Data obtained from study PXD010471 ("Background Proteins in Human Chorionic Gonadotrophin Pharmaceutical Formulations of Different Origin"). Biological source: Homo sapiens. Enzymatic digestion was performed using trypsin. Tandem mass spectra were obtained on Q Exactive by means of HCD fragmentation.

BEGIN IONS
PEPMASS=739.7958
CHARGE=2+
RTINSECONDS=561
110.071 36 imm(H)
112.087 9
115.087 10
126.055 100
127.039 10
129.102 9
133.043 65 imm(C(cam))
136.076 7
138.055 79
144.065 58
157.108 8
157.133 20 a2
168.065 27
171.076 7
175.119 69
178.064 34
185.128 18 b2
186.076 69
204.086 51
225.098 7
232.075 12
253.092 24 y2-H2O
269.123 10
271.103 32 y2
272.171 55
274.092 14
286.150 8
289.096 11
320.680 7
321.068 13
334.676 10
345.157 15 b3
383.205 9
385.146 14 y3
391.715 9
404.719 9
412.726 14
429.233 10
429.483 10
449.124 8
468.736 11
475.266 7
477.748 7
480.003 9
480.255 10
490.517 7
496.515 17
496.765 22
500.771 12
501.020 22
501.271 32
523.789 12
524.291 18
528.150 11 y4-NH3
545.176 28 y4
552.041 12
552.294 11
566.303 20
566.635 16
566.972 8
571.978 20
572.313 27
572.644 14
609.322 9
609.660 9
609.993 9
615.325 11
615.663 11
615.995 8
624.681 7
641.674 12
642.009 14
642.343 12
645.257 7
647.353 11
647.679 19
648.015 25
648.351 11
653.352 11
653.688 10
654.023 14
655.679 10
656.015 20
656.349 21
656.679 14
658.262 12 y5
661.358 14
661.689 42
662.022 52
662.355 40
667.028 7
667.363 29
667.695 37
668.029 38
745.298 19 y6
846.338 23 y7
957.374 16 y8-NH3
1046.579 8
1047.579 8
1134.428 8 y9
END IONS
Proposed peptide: IAC[Carbamidomethyl]C[Carbamidomethyl]QTSLC[Carbamidomethyl]NHD [0.90]
Mods: carbamidomethylation on C3, carbamidomethylation on C4 and carbamidomethylation on C9 | Molecular formula: C56H91N19O22S3 | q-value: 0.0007 | Measured neutral mass: 1477.577 Da | Specificity: one end was not made by the enzyme | Residues the ladder does not order: I1-A2, C4-Q5, H11-D12